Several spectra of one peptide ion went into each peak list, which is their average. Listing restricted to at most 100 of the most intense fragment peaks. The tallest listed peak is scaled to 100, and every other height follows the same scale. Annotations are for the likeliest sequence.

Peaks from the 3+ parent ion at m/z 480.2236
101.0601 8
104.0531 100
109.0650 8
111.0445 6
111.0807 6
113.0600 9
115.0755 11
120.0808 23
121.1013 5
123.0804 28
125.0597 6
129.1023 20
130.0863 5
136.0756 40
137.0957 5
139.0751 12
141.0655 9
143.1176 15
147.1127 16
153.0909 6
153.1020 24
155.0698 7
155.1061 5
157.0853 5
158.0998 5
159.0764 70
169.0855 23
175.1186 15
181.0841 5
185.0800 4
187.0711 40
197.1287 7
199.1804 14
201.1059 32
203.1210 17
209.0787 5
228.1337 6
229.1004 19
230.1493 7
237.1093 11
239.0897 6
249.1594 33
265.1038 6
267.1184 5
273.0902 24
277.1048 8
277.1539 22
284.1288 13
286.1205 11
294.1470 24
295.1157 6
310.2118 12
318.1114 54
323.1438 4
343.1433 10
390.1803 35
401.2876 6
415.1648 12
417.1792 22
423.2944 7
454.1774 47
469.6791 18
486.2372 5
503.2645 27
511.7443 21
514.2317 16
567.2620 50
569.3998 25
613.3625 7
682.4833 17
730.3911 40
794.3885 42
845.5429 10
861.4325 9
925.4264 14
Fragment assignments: 147.1127 (y1), 294.1470 (y2), 454.1774 (y3), 567.2620 (y4), 794.3885 (y7), 925.4264 (y8), 511.7443 (y9++), 187.0711 (b2), 318.1114 (b3), 417.1792 (b4), 514.2317 (b5), 129.1023 (y1-H2O), 130.0863 (y1-NH3), 230.1493 (y2-CH4SO), 390.1803 (y3-CH4SO), 503.2645 (y4-CH4SO), 730.3911 (y7-CH4SO), 861.4325 (y8-CH4SO), 159.0764 (a2), 486.2372 (a5), 197.1287 (VP internal), 201.1059 (PM-CO internal), 228.1337 (GGL internal), 229.1004 (PM internal), 286.1205 (PMG internal), 343.1433 (PMGG internal), 104.0531 (Imm-M)
Suggested sequence: DAMVPMGGLLC[Carbamidomethyl]M[Oxidation]K, probability 99%
Mods: carbamidomethylation on C11 and oxidation on M12; Formula: C59H103N15O18S4; Monoisotopic mass: 1437.6488 Da; Order not fixed by the main ion series: D1-A2, G7-L9

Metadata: Sampled organism(s): Escherichia coli. The technique used to fragment the peptides was HCD.